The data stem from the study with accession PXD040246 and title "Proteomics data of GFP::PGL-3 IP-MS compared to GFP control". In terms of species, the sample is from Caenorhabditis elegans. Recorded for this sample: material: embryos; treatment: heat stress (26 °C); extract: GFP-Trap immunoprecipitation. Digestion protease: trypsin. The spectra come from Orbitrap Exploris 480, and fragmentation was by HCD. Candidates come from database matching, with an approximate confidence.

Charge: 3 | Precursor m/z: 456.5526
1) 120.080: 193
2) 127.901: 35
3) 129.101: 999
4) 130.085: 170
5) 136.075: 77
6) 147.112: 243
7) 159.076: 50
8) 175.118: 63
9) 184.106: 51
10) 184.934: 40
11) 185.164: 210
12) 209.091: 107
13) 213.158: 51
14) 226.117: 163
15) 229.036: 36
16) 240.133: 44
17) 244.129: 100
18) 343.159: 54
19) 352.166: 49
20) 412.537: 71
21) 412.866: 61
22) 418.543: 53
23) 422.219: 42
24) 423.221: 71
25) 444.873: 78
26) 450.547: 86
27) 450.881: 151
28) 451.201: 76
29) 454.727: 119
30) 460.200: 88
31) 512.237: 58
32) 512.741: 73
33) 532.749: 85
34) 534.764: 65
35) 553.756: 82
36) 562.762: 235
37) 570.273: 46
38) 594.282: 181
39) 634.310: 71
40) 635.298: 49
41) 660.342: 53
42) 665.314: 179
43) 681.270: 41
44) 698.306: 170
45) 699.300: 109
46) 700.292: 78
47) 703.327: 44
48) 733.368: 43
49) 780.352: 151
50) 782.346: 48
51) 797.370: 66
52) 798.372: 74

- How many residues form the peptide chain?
  Residue count: 12.

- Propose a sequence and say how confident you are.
  DKTDKDAGNFEK 0.99

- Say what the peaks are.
  120.080  imm(F)
129.101  y1-H2O
130.085  y1-NH3
147.112  y1
226.117  b2-H2O
244.129  b2
343.159  b6-H2O²⁺
352.166  b6²⁺
423.221  y3
450.547  parent-H2O³⁺
450.881  parent-NH3³⁺
454.727  y8²⁺
460.200  b4
512.237  y9²⁺
512.741  y9²⁺ 13C
553.756  y10-H2O²⁺
562.762  y10²⁺
594.282  y5
665.314  y6
703.327  b6
780.352  y7

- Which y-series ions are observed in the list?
  y1, y3, y5, y6, y7, y8, y9 and y10.

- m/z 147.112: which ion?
  m/z 147.112 corresponds to y1, i.e. the last residue (K), charge 1+.